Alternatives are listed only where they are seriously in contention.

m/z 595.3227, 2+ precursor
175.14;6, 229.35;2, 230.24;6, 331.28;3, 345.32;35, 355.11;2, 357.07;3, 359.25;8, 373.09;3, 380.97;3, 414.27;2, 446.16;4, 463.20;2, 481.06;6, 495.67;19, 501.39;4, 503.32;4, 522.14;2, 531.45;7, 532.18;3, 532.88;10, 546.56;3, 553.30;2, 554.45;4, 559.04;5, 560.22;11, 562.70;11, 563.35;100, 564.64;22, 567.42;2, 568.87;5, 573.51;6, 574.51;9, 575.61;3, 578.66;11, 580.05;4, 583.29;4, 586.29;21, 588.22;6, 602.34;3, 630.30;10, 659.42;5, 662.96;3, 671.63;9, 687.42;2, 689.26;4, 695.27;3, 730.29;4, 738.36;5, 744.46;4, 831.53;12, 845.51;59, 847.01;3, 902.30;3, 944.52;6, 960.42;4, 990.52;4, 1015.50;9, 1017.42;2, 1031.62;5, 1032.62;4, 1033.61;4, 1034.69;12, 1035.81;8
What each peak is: 175.14 is y1 | 331.28 is a1 | 345.32 is y3 | 359.25 is b1 | 446.16 is b2 | 503.32 is b3 | 531.45 is y5 | 574.51 is a4 | 586.29 is prec-H2O++ | 588.22 is y6 | 602.34 is b4 | 659.42 is b5 | 687.42 is y7 | 730.29 is b6 | 744.46 is y8 | 831.53 is y9 | 845.51 is b7 | 944.52 is b8 | 1015.50 is b9
Peptide call: (tmt)-ESGVGADVAR
Assignment confidence: 99%
Modifications: a TMT 6/10/11-plex tag on the N-terminus
Precursor mass error: +0.6 ppm
Matched intensity: 37%
Bond coverage: 9 of 9
Protein match: Transcriptional repressor protein-related (PAPYR_7860, A0ABQ8UC19)
Position in protein: 623-632
Organism: Paratrimastix pyriformis
Neutral mass: 1188.631 Da

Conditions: The origin of the sample is Paratrimastix pyriformis. Recorded for this sample: material: cells; tmt channels: differential centrifugation subcellular fractions (LOPIT). The peptides result from digestion with trypsin. Mass spectrometer Orbitrap Fusion, fragmentation CID. Fragment masses are of low resolution, good to about 0.5 m/z.